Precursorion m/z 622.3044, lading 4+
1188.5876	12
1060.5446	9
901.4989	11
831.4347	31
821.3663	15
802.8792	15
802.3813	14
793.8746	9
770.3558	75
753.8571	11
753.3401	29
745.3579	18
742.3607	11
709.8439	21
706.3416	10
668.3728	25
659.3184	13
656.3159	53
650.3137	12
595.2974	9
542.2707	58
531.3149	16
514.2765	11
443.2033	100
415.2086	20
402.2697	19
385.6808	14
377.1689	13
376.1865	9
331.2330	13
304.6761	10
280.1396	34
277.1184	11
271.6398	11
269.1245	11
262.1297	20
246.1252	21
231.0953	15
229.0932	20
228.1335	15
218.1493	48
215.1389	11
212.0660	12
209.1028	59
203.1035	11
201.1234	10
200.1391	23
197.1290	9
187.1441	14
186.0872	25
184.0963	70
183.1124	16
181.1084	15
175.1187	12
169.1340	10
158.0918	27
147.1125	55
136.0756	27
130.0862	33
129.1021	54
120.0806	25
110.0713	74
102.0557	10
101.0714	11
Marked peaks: y1 (147.1125), y2 (218.1493), y3 (331.2330), y4 (402.2697), y5 (531.3149), y6 (668.3728), y7 (831.4347), y9 (1188.5876), y10 2+ (659.3184), y11 2+ (709.8439), y12 2+ (745.3579), y13 2+ (802.3813), b2 (209.1028), b3 (280.1396), b4 (443.2033), b5 (542.2707), b5 2+ (271.6398), b6 (656.3159), b7 (770.3558), b7 2+ (385.6808), y1-H2O (129.1021), y1-NH3 (130.0862), y2-H2O (200.1391), y2-NH3 (201.1234), y10-H2O 2+ (650.3137), y13-NH3 2+ (793.8746), b3-H2O (262.1297), b7-NH3 2+ (377.1689), a2 (181.1084), a4 (415.2086), a5 (514.2765), a7 (742.3607), NA-CO internal (158.0918), NA internal (186.0872), TE-CO internal (203.1035), NL internal (228.1335), NN internal (229.0932), TE internal (231.0953), imm(E) (102.0557), imm(H) (110.0713), imm(Y) (136.0756), y13 2+ isotope (802.8792)
Leading candidate: HAAYVNNLNATEEK(succ)YHEALAK 90%
Formula: C109H164N30O37 | Precursor error: +0.5 ppm | Share of listed intensity explained: 77% | Cleavages seen: 18 of 20 | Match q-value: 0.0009 | Protein: Superoxide dismutase [Mn], mitochondrial (Sod2, P09671) | Location: 55-75 | Organism: Mus musculus | Neutral mass: 2485.188 Da | Specificity: one end was not made by the enzyme | Residues the ladder does not order: H1-A2, E13-K14

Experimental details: The sample under study is from Mus musculus. The sample: strain: C57BL/6; material: brain tissue; treatment: sham (saline injection); time: 3 days after surgery; extract: succinyllysine-enriched peptides. The proteins had been digested by trypsin. MS/MS on Q Exactive HF, fragmentation by HCD.